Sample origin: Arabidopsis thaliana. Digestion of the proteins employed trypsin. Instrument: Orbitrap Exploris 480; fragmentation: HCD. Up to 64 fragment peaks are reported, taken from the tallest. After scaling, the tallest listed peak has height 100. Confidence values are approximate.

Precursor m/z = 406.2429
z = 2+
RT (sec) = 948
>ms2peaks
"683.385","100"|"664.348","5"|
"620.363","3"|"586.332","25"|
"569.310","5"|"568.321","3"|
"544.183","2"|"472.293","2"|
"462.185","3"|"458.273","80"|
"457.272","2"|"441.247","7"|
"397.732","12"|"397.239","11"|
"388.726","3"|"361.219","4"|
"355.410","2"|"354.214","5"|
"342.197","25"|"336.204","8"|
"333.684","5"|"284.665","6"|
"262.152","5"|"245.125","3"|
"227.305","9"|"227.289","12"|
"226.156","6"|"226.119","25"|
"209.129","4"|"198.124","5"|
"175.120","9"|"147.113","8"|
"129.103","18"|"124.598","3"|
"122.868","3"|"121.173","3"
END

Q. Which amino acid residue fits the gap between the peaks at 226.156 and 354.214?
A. Here the gap is 128.058, a match for glutamine (Q) with its residue mass of 128.059.

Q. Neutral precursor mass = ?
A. (m/z − 1.00728) × 2 = 810.471 Da.

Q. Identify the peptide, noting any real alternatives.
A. KPQPVSR (prob. 99%)

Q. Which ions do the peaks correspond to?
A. y6+ at 683.385, y4+ at 458.273, y6++ at 342.197, internal-PQ at 226.119, y5+ at 586.332, p-NH3++ at 397.732, p-H2O++ at 397.239, y1+ at 175.120, b3-H2O+ at 336.204, y4-NH3+ at 441.247, b2+ at 226.156, y5-H2O++ at 284.665, y2+ at 262.152, internal-PQ-CO at 198.124, b3+ at 354.214, y6-NH3++ at 333.684, y5-NH3+ at 569.310, y3+ at 361.219, b2-NH3+ at 209.129, y5-H2O+ at 568.321, y2-NH3+ at 245.125

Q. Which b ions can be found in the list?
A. b2 and b3.

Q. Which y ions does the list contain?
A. y1, y2, y3, y4, y5 and y6.